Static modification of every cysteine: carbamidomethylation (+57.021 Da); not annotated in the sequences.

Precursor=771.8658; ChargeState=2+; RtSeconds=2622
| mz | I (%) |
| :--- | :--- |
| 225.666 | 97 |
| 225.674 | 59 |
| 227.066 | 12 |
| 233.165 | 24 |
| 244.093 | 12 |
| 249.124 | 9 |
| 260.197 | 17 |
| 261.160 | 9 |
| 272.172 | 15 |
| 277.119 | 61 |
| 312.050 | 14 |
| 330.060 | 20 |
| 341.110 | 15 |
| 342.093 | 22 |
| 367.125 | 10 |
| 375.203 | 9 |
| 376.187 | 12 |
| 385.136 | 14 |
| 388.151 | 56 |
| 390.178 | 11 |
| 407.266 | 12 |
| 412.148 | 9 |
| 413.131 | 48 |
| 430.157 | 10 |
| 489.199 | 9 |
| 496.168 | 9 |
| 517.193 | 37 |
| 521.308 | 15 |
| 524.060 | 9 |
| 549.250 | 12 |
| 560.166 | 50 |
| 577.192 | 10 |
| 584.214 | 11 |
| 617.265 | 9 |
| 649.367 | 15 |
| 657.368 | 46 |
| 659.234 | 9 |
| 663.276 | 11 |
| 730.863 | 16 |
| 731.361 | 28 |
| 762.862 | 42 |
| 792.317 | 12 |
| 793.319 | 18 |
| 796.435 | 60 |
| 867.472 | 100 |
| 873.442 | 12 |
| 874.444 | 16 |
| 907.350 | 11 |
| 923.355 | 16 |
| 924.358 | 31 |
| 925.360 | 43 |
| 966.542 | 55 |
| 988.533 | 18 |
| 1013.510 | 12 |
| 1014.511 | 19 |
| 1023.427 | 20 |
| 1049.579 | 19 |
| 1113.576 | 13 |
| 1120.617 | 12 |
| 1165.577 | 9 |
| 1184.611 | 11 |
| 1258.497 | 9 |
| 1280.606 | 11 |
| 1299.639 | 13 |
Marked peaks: 260.197 = y2 +IK, 407.266 = y3 +F, 521.308 = y4 +N, 649.367 = y5 +Q, 796.435 = y6 +F, 867.472 = y7 +A, 966.542 = y8 +V, 1113.576 = y9 +M[+15.9949], 1184.611 = y10 +A, 1299.639 = y11 +D, 244.093 = b2 +QD, 430.157 = b4 +DA, 577.192 = b5 +M[+15.9949], 1049.579 = y9-64, 1120.617 = y10-64, 227.066 = b2-17, 341.110 = b3-18, 342.093 = b3-17, 412.148 = b4-18, 413.131 = b4-17, 560.166 = b5-17, 659.234 = b6-17, 762.862 = precursor-18^2+, 375.203 = internal NFI, 390.178 = internal FQN
Sequence: QDDAM[+15.9949]VAFQNFIK
Reliability: almost certain, 99%
Could also be: n/a
Mods: oxidation on M5 | Molecular formula: C68H103N17O22S | Monoisotopic mass: 1541.7184 Da | Mass error: -0.9 ppm | Bond coverage: 10 of 12 | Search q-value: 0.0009 | Precursor neutral mass: 1541.717 Da | Order not shown by the fragments: Q1-D2, I12-K13

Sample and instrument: Digestion enzyme: trypsin. The peptide ions were fragmented by HCD; the mass spectrometer was Orbitrap Exploris 480.